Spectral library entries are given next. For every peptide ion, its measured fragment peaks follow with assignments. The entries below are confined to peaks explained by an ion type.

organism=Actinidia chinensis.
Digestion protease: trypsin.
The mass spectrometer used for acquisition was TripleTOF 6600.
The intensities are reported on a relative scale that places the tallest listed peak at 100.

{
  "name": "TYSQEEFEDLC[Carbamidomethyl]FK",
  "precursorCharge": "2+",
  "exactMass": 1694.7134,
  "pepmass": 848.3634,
  "mz_array": [216.097, 237.125, 265.122, 294.183, 352.150, 387.155, 454.209, 609.258, 682.325, 707.299, 811.374, 839.356, 958.444, 1087.486, 1216.515, 1327.575, 1344.570, 1431.608, 1695.719],
  "intensity_array": [9, 73, 32, 13, 6, 6, 17, 17, 11, 6, 32, 15, 46, 57, 48, 9, 22, 100, 6],
  "annotation": ["internal SQ", "a2", "b2", "y2", "b3", "internal QEE", "y3", "b5", "y5", "y11-H2O++", "y6", "parent-H2O++", "y7", "y8", "y9", "y10-NH3", "y10", "y11", "parent"]
}
Confidence: 0.99

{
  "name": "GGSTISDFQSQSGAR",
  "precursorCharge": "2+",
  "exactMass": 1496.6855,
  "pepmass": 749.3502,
  "mz_array": [175.120, 184.071, 202.086, 285.121, 303.130, 303.178, 388.219, 390.207, 398.204, 416.212, 485.241, 503.247, 518.260, 588.268, 600.260, 605.304, 618.281, 733.359, 880.429, 995.457, 1064.471, 1082.482, 1090.470, 1177.545, 1178.508, 1195.572, 1296.610, 1497.690],
  "intensity_array": [4, 2, 3, 6, 3, 3, 6, 7, 9, 4, 3, 3, 5, 3, 3, 15, 3, 13, 15, 20, 6, 100, 3, 3, 3, 16, 3, 11],
  "annotation": ["y1", "b3-H2O", "b3", "b4-H2O", "b4", "y3", "a5", "y4", "b5-H2O", "b5", "b6-H2O", "b6", "y5", "y6-NH3", "b7-H2O", "y6", "b7", "y7", "y8", "y9", "y10-H2O", "y10", "b11-H2O", "y11-H2O", "b12-NH3", "y11", "y12", "parent"]
}
Confidence: 0.99

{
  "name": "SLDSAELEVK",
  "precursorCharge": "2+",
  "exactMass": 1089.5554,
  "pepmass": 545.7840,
  "mz_array": [130.086, 147.113, 173.129, 201.124, 246.177, 316.153, 375.220, 403.183, 474.222, 488.306, 536.779, 617.348, 688.382, 775.415, 872.420, 890.445],
  "intensity_array": [1, 4, 42, 21, 2, 6, 3, 1, 2, 3, 4, 7, 6, 21, 3, 100],
  "annotation": ["y1-NH3", "y1", "a2", "b2", "y2", "b3", "y3", "b4", "b5", "y4", "parent-H2O++", "y5", "y6", "y7", "y8-H2O", "y8"]
}
Confidence: 0.99

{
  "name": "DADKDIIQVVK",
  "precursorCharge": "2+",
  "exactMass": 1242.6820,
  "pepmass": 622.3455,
  "mz_array": [129.102, 130.087, 345.250, 450.226, 564.840, 586.400, 771.389, 814.495, 882.423, 942.598, 998.528, 1097.583],
  "intensity_array": [50, 50, 25, 37, 37, 37, 75, 100, 37, 37, 37, 37],
  "annotation": ["y1-H2O", "y1-NH3", "y3", "b8++", "y10++", "y5", "b7", "y7", "b8-NH3", "y8", "b9", "b10"]
}
Confidence: 0.99

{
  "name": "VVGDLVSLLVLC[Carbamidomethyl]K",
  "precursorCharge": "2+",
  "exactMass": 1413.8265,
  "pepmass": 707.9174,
  "mz_array": [129.102, 171.149, 199.145, 307.143, 371.192, 420.231, 484.271, 519.294, 632.377, 745.468, 832.497, 931.566, 1044.647, 1159.681, 1216.685],
  "intensity_array": [8, 52, 52, 20, 16, 12, 21, 32, 16, 12, 49, 92, 16, 20, 100],
  "annotation": ["y1-H2O", "a2", "b2", "y2", "b4", "y3", "b5", "y4", "y5", "y6", "y7", "y8", "y9", "y10", "y11"]
}
Confidence: 0.99